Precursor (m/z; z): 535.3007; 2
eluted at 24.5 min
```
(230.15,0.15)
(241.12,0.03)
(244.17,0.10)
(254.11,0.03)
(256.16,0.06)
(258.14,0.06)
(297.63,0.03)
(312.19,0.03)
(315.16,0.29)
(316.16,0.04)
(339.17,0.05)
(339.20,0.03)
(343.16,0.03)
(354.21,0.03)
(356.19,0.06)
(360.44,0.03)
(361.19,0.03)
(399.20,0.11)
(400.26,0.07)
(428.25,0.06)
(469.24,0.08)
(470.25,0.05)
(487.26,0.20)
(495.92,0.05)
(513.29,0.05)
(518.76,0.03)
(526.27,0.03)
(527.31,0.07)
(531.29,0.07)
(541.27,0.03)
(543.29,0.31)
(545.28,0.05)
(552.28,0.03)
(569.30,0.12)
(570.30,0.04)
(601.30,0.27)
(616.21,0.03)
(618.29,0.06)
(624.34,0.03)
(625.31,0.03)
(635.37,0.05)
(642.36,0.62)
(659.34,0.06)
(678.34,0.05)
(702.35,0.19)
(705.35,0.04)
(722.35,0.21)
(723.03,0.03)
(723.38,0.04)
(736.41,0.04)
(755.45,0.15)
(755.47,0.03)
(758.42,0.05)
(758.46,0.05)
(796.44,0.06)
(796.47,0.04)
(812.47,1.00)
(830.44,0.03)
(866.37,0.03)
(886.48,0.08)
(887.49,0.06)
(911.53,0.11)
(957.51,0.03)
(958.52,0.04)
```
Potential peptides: {"(+57.02)-TVGIVGNQPK": "highly likely"}
Modified residues: carbamidomethylation on the N-terminus; Elemental formula: C46H80N14O15; Calculated monoisotopic mass: 1068.5928 Da; Explained intensity: 53%; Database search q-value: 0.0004; From protein: Propionyl-CoA carboxylase beta chain, mitochondrial (PCCB, P05166); Protein's organism: Homo sapiens; Precursor neutral mass: 1068.587 Da
Peak identities: 230.15 a2, 244.17 y2, 258.14 b2, 315.16 b3, 354.21 y3-H2O, 399.20 internal VGNQ, 400.26 a4, 428.25 b4, 469.24 y4-NH3, 526.27 y5-NH3, 527.31 b5, 543.29 y5, 642.36 y6, 755.45 y7, 812.47 y8, 911.53 y9

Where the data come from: The sample analysed here came from Homo sapiens. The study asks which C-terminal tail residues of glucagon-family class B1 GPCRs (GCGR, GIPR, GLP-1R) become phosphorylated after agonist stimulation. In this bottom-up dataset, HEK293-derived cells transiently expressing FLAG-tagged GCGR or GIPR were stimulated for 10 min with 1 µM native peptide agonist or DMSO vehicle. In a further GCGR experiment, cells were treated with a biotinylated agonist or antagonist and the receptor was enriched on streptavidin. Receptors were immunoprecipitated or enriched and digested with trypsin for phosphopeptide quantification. Conditions of this sample: strain: FreeStyle 293-F; material: cells; treatment: GIP (1-42); dose: 1 µM; time: 10 min. Proteins were subjected to digestion with trypsin.